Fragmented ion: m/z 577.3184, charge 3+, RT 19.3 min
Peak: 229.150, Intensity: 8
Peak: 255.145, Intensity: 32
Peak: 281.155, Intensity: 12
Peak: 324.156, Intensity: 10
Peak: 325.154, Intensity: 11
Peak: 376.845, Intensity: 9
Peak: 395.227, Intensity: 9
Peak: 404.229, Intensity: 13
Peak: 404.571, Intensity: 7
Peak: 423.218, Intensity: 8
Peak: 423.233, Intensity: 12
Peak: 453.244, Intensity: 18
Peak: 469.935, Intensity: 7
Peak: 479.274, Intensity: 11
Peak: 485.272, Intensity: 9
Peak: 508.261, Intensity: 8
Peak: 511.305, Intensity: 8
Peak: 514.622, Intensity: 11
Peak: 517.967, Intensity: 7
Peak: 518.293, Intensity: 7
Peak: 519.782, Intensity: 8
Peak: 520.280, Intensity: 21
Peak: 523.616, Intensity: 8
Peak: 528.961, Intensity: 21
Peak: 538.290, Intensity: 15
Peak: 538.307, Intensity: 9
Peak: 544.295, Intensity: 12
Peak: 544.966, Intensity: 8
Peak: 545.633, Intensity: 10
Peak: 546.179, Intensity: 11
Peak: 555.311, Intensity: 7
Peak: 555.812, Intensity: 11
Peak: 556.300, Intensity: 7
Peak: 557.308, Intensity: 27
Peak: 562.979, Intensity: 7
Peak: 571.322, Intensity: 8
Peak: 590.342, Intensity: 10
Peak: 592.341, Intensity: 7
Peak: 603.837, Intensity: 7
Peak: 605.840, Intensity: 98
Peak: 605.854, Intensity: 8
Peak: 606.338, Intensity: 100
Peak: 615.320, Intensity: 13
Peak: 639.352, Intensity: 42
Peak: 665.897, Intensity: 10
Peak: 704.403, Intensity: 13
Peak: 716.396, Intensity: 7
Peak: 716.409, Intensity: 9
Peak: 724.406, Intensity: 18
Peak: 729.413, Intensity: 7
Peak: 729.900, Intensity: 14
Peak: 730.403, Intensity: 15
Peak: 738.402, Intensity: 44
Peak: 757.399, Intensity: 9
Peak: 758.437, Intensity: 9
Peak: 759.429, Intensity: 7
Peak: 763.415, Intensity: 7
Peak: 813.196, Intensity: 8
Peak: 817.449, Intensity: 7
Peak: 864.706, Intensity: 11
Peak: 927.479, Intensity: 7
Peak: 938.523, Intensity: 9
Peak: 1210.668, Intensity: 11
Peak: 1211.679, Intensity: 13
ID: PPEPVPPPRAAPAPTHV (99%)
Mods: none; Chemical formula: C80H124N22O21; Explained intensity: 55%; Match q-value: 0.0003; Organism: Mus musculus; Precursor neutral mass: 1728.933 Da
Interpreted peaks:
  255.145 y2
  324.156 b3
  453.244 y4
  519.782 b10 2+
  520.280 b5
  544.966 y16 3+
  555.311 b11 2+
  557.308 y11 2+
  571.322 p-H2O 3+
  590.342 internal PPPRAA
  603.837 b12 2+
  605.840 y12 2+
  606.338 y12 2+ 13C
  639.352 b13 2+
  729.900 b15-NH3 2+
  730.403 b15-NH3 2+ 13C
  738.402 b15 2+
  759.429 y15-H2O 2+
  763.415 y8
  1210.668 y12
  1211.679 y12 13C

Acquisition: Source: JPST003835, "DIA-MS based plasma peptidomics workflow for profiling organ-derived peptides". The biological material was derived from Mus musculus. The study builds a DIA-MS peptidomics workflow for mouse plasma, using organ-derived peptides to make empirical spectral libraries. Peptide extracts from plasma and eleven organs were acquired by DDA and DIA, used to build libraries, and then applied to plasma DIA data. Sample conditions: material: hippocampus; extract: endogenous peptide extract. The spectra come from peptides that were not subjected to protease digestion. Source instrument: timsTOF HT.